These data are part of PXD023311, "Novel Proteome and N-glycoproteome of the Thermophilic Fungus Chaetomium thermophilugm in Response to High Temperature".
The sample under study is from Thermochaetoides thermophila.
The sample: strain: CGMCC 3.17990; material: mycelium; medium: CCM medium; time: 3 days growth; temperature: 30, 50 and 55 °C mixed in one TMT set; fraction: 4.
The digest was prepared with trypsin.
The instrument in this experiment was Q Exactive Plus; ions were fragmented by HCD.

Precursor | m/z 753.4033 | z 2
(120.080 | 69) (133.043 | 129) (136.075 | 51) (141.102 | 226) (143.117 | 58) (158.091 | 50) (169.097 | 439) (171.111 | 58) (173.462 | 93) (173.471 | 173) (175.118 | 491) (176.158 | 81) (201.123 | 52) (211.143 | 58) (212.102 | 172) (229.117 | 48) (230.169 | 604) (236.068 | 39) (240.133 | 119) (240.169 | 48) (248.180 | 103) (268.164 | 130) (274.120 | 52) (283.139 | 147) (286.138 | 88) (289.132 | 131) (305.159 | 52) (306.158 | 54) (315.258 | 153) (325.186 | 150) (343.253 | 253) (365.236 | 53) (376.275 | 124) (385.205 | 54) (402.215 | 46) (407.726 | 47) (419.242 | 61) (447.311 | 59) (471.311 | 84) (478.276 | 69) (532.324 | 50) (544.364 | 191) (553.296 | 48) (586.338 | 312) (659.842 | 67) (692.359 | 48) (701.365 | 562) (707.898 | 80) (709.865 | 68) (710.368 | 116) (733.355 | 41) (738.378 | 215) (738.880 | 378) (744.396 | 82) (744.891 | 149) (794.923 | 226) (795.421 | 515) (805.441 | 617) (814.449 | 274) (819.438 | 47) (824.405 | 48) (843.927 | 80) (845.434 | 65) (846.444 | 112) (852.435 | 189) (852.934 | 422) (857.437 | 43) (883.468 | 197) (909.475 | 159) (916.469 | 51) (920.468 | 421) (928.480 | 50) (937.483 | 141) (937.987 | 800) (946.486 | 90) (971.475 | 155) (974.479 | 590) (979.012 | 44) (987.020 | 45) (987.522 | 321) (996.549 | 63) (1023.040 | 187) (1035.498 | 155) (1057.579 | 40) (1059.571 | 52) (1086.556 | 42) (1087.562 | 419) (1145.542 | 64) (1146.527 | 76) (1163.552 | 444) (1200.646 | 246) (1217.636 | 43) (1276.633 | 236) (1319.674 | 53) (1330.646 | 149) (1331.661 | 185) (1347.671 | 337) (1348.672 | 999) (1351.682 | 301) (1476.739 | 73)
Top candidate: [TMT6plex]-LQDDLC[Carbamidomethyl]IIMR
Confidence: 99%
Formula: C61[13C]4H113N16[15N]O19S2; Intensity explained: 39%; Bonds covered: 9 of 9; From protein: Phospho-2-dehydro-3-deoxyheptonate aldolase (CTHT_0044960, G0S988); Location: 89-98; Species: Chaetomium thermophilum; Neutral mass: 1504.792 Da; Stretches of unproven order: none
What each peak is: 133.04 (imm C(cam)) | 158.09 (y1-NH3) | 175.12 (y1) | 230.17 (whole tag) | 289.13 (y2-NH3) | 306.16 (y2) | 315.26 (a1) | 343.25 (b1) | 402.22 (y3-NH3) | 419.24 (y3) | 471.31 (b2) | 532.32 (y4) | 586.34 (b3) | 692.36 (y5) | 701.37 (b4) | 744.40 (precursor-H2O^2) | 744.89 (precursor-NH3^2) | 805.44 (y6) | 814.45 (b5) | 920.47 (y7) | 946.49 (a6) | 974.48 (b6) | 1035.50 (y8) | 1059.57 (a7) | 1087.56 (b7) | 1145.54 (y9-H2O) | 1146.53 (y9-NH3) | 1163.55 (y9) | 1200.65 (b8)